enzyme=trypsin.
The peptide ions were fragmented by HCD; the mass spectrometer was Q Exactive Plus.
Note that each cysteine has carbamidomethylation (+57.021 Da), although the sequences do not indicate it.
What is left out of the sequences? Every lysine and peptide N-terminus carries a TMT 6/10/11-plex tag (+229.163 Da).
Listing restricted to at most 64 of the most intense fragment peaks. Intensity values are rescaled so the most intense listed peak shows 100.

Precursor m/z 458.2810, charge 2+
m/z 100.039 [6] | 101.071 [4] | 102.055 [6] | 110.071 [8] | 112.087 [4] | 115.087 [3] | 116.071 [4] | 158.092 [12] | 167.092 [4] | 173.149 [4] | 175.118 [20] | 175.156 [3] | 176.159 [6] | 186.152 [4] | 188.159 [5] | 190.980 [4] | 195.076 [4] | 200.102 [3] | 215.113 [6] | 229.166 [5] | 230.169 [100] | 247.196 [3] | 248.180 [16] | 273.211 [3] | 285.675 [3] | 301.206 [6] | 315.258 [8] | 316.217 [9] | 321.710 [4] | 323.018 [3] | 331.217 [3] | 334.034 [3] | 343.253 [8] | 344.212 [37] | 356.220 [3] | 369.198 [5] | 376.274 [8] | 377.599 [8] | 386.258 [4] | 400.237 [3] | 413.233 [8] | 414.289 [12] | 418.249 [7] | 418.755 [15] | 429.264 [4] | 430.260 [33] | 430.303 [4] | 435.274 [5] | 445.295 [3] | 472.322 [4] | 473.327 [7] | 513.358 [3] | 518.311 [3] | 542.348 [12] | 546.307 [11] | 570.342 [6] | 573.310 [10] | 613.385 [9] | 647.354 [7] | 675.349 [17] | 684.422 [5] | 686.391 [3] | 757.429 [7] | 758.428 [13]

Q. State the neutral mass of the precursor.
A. The calculation (m/z − 1.00728) × 2 returns 914.547 Da.

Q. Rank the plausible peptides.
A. {"IAQAAGR": "99%"}

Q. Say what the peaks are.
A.
ion	m/z
y1	175.12
y6	573.31
b1	343.25
b2	414.29
b3	542.35
b4	613.39
b5	684.42
y1-17	158.09
y2-17	215.11
a1	315.26
imm(Q)	101.07
imm(R-17)	112.09
cleaved tag	230.17

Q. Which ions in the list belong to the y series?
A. y1 and y6.

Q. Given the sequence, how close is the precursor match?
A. Using the theoretical m/z of 458.2823, one obtains an error of -2.8 ppm.